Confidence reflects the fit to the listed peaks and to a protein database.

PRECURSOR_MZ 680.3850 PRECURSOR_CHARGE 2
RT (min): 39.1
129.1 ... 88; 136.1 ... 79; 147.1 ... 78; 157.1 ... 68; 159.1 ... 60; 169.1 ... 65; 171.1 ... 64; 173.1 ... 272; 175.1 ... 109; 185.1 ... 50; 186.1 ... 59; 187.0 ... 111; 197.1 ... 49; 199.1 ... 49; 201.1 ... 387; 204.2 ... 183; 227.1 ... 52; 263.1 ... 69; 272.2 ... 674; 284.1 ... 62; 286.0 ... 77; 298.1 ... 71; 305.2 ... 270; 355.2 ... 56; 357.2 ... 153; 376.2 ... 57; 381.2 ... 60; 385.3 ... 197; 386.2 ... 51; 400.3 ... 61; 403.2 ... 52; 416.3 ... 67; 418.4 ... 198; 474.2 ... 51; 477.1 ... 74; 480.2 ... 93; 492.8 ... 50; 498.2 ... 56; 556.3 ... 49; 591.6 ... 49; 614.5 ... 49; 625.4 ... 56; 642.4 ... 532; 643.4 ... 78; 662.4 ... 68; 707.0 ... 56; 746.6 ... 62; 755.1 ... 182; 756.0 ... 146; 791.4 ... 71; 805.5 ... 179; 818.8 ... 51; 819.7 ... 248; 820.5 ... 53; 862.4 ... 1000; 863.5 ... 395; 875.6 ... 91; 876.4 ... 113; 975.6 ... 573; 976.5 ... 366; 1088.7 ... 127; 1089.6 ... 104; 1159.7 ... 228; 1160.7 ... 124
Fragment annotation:
- Imm-Y, 136.1
- y1-H2O, 157.1
- a2, 173.1
- y1, 175.1
- b2, 201.1
- b3, 272.2
- a4, 357.2
- b4, 385.3
- b4+i, 386.2
- y3, 416.3
- b5-H2O, 480.2
- y5-NH3, 625.4
- y5, 642.4
- y5+i, 643.4
- y6, 805.5
- y7, 862.4
- y7+i, 863.5
- y8, 975.6
- y8+i, 976.5
- y9, 1088.7
- y9+i, 1089.6
- y10, 1159.7
- y10+i, 1160.7
Peptide call: TVAILGYPEQIR
Match probability: 99%
Other possibilities: none close
Modified residues: none; Formula: C62H102N16O18; Bond coverage: 8 of 11; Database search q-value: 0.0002; From protein: K Homology domain-containing protein (MCON_0291, F4BVA4); Location: 129-140; Protein's organism: Methanothrix soehngenii; Precursor neutral mass: 1358.755 Da; Order not shown by the fragments: T1-V2, P8-E9, Q10-I11

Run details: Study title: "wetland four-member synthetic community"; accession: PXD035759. Experimental condition: organism: Ruminiclostridium cellulolyticum + Desulfovibrio vulgaris + Methanospirillum hungatei + Methanosaeta concilii; strain: H10 + Hildenborough + JF-1 + GP6; material: cells (quad-culture cell pellet); medium: modified VM medium with 10 g/L cellulose. The enzyme used for digestion was trypsin. MS instrument: LTQ Orbitrap Elite | fragmentation: HCD. Fragment masses are of low resolution, good to about 0.5 m/z.